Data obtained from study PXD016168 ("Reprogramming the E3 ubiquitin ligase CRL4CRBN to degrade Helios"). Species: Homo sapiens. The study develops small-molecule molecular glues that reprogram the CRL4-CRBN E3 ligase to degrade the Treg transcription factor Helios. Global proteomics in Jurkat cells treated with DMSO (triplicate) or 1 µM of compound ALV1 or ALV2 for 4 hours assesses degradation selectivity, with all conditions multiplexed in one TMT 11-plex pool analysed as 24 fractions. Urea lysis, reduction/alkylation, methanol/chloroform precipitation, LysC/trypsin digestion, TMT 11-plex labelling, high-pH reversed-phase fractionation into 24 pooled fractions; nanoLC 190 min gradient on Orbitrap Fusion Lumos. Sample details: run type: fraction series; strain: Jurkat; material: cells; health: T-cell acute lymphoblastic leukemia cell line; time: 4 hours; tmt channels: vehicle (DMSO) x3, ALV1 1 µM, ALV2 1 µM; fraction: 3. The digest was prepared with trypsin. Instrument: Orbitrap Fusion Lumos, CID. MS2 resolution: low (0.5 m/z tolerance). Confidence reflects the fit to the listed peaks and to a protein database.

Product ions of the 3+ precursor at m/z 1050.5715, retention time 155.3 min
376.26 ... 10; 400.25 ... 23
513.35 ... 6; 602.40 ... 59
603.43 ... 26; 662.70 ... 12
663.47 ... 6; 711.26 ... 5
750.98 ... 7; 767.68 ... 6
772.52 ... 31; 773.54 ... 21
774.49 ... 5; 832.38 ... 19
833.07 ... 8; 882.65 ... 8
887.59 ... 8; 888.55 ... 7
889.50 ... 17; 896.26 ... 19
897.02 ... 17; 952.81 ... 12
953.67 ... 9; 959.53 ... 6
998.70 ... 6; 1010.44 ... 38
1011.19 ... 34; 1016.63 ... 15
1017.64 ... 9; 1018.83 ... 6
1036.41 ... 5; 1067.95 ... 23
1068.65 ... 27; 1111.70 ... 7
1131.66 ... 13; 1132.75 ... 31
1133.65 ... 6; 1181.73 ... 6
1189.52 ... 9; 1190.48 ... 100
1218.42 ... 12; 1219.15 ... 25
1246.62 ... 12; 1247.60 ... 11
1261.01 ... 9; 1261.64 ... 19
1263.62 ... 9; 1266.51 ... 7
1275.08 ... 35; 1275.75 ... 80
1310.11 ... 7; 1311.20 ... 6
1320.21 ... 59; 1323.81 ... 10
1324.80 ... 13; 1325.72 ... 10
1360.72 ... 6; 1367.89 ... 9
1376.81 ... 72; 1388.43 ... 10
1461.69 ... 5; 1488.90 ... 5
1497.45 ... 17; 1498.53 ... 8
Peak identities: y(1) +K(+229.16) at 376.26, y(3) +PE at 602.40, y(5) +GL at 772.52, y(6) +D at 887.59, y(7) +E at 1016.63, y(8) +D at 1131.66, y(9) +D at 1246.62, y(20)(2+) at 1261.01, b(10) at 1323.81, b(10)(2+) at 662.70, b(11)(2+) +P at 711.26, b(12)(2+) +L at 767.68, b(13)(2+) +E at 832.38, b(14)(2+) +Q at 896.26, b(15)(2+) +L at 952.81, b(16)(2+) +D at 1010.44, b(17)(2+) +D at 1067.95, b(19)(2+) +ED at 1189.52, b(20)(2+) +G at 1218.42, b(21)(2+) +L at 1275.08, y(7)-18 at 998.70, y(3) M+1 at 603.43, y(7) M+1 at 1017.64, y(9) M+1 at 1247.60
Proposed peptides: {"(+229.16)-TTTPRPVIVEPLEQLDDEDGLPEK(+229.16)": "99%"}
Modified residues: a TMT 6/10/11-plex tag on the N-terminus and a TMT 6/10/11-plex tag on K24 | Molecular formula: C133[13C]8H231N31[15N]2O47 | Monoisotopic mass: 3148.6909 Da | Intensity explained: 36% | Cleavages seen: 14 of 23 | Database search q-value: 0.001 | Protein match: Splicing factor, proline- and glutamine-rich (SFPQ, P23246) | Taxon: Homo sapiens | Neutral mass: 3148.693 Da | Peptide ends: one end was not made by the enzyme | Stretches of unproven order: T1-P4, R5-E10, P22-E23